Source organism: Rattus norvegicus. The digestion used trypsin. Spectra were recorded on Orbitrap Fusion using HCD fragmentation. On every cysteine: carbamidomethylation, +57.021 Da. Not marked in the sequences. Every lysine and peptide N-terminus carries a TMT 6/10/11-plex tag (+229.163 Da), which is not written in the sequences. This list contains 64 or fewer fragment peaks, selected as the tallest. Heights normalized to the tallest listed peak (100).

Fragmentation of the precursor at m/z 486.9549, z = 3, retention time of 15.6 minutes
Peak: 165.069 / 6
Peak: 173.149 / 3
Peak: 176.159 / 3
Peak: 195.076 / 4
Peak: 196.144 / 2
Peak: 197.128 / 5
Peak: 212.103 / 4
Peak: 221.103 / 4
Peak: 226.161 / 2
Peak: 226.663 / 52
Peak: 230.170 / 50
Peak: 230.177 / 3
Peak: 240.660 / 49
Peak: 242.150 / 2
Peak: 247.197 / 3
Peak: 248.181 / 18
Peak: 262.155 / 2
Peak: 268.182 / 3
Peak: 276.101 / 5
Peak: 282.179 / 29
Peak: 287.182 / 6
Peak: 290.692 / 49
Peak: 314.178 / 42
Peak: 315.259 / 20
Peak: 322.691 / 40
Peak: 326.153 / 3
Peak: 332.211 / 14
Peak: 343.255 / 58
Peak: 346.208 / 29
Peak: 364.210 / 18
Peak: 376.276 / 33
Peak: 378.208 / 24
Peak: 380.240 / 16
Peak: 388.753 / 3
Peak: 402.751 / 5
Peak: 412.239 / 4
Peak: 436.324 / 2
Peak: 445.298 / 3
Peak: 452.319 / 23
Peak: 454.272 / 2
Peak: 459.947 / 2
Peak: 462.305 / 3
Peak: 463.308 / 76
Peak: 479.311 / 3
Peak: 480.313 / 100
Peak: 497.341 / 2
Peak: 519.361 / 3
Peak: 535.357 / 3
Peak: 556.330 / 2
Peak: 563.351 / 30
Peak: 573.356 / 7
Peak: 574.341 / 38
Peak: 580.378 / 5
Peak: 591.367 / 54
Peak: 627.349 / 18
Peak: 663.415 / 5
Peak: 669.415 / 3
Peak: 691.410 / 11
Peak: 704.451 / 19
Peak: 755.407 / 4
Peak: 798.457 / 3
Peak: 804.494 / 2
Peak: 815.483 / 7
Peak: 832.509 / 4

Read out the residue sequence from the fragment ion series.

Precursor m/z = 486.9549, charge = 3+, neutral mass = 1457.843 Da.

The y ladder begins at 19.018 (water plus a proton) and is read from the C-terminus:
y1 376.276: +357.258 = K(+229.16)
y2 463.308: +87.032 = S
y3 591.367: +128.059 = Q
y4 704.451: +113.084 = L/I
y5 832.509: +128.058 = Q
Last y -> MH+ (whole peptide): 626.34 = a gap (residues unknown)

Reading from the N-terminal end, the b series starts at a proton (1.007):
b1 343.255: +342.248 = L/I with the terminal +229.16
b2 480.313: +137.058 = H
b3 627.349: +147.036 = M(+15.99)
b4 755.407: +128.058 = Q

The peptide assignment is LHM[Oxidation]QLQSK, for which the calculated mass is 1457.843 Da. These steps cannot tell L from I.

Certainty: 0.99
Peak assignments: 230.170 cleaved tag | 240.660 b2++ | 242.150 int QL | 276.101 int M[Oxidation]Q | 287.182 y3-H2O++ | 314.178 b3++ | 315.259 a1 | 343.255 b1 | 376.276 y1 | 378.208 b4++ | 445.298 y2-H2O | 452.319 a2 | 462.305 b2-H2O | 463.308 y2 | 480.313 b2 | 563.351 b3-CH4SO | 573.356 y3-H2O | 574.341 y3-NH3 | 591.367 y3 | 627.349 b3 | 691.410 b4-CH4SO | 704.451 y4 | 755.407 b4 | 804.494 b5-CH4SO | 815.483 y5-NH3 | 832.509 y5